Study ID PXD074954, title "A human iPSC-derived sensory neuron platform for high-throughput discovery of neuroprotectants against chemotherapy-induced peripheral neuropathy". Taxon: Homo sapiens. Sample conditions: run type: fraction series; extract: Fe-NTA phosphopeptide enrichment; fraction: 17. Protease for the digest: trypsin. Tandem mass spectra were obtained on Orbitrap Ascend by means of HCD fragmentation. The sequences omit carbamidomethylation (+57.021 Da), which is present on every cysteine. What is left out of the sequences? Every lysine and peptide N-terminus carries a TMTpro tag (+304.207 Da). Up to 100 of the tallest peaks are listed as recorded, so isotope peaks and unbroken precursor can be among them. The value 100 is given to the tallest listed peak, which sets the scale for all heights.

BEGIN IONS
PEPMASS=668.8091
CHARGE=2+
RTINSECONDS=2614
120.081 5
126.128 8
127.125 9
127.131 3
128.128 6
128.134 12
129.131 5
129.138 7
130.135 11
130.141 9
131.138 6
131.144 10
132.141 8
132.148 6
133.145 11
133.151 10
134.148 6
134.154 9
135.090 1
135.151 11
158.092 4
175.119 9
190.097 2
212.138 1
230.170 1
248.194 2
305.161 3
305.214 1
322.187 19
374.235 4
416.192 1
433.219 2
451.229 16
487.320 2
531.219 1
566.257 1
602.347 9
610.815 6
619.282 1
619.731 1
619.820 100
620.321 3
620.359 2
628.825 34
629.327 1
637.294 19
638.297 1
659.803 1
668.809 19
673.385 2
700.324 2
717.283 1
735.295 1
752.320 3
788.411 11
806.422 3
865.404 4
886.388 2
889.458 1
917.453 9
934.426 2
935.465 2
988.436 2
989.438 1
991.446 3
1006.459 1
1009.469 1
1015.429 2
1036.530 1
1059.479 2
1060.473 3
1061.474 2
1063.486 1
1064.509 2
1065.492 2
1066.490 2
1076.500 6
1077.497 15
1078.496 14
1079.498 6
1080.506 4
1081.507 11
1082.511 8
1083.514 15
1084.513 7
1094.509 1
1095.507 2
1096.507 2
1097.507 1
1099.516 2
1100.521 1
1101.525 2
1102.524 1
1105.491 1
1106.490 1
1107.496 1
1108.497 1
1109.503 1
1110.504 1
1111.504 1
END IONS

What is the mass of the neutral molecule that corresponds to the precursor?
Neutral mass: 1335.604 Da; formula: (m/z − 1.00728) × 2.

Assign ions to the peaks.
y1+	175.119
y2+	322.187
y3+	451.229
y4+	566.257
y5+	637.294
y6+	752.320
y7+	865.404
b3+	700.324
b5+	886.388
b6+	1015.429
y1-NH3+	158.092
y2-NH3+	305.161
y3-H2O+	433.219
y5-H2O+	619.282
y6-NH3+	735.295
b2-H3PO4+	487.320
b3-H3PO4+	602.347
b4-H3PO4+	673.385
b5-H3PO4+	788.411
b6-H3PO4+	917.453
prec-H3PO4++	619.820
prec-H2O++	659.803
prec++	668.809
immonium F	120.081
tag ion	305.214
tag reporter	126.128
tag reporter	127.125
tag reporter	127.131
tag reporter	128.128
tag reporter	128.134
tag reporter	129.131
tag reporter	129.138
tag reporter	130.135
tag reporter	130.141
tag reporter	131.138
tag reporter	131.144
tag reporter	132.141
tag reporter	132.148
tag reporter	133.145
tag reporter	133.151
tag reporter	134.148
tag reporter	134.154
tag reporter	135.151
prec-H3PO4++ 13C	620.321
y5+ 13C	638.297

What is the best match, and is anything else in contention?
1. S(ph)LDADEFR, probability 99%

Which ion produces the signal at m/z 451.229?
The ion y3+ gives the peak at m/z 451.229; it corresponds to the last 3 residues (EFR), charge 1+.

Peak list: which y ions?
y1, y2, y3, y4, y5, y6 and y7.